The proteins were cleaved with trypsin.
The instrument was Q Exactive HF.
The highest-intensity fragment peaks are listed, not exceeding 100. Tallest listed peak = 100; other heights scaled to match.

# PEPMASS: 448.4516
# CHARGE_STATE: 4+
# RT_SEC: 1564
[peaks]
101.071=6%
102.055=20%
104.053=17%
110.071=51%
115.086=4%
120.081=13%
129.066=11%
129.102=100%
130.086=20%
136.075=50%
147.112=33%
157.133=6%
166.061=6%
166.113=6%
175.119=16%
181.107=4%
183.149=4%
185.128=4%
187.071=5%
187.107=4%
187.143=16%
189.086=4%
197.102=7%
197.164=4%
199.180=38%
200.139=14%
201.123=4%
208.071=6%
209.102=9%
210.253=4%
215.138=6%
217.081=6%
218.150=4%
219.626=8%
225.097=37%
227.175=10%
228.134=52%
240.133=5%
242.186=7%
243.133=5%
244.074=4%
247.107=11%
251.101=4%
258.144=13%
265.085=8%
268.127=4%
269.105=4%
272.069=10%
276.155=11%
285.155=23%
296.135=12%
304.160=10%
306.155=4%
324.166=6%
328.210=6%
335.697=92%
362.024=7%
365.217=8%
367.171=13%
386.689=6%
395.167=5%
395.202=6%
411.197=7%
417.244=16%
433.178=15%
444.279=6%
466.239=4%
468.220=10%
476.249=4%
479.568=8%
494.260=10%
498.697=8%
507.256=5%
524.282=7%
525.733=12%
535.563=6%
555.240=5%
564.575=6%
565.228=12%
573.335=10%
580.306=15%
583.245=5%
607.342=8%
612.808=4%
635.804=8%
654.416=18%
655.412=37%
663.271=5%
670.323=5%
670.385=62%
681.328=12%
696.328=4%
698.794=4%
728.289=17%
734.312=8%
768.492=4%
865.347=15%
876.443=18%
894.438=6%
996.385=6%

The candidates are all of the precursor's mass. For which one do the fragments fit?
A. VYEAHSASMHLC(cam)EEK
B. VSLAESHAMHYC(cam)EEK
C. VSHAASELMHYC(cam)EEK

Answer: C
In terms of matched b and y ions, the counts are 4 for A, 11 for B and 18 for C.

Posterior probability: 0.99
What each peak is:
102.06 imm E
104.05 imm M
110.07 imm H
129.10 y1-H2O
130.09 y1-NH3
136.08 imm Y
147.11 y1
187.11 b2
258.14 y2-H2O
276.16 y2
296.14 internal SHA
306.16 b3-H2O
324.17 b3
367.17 internal SHAA
395.20 b4
433.18 y6++
466.24 b5
498.70 y7++
535.56 y13+++
555.24 y8++
564.58 y14+++
565.23 y4
663.27 y10++
698.79 y11++
728.29 y5
734.31 y12++
865.35 y6
996.39 y7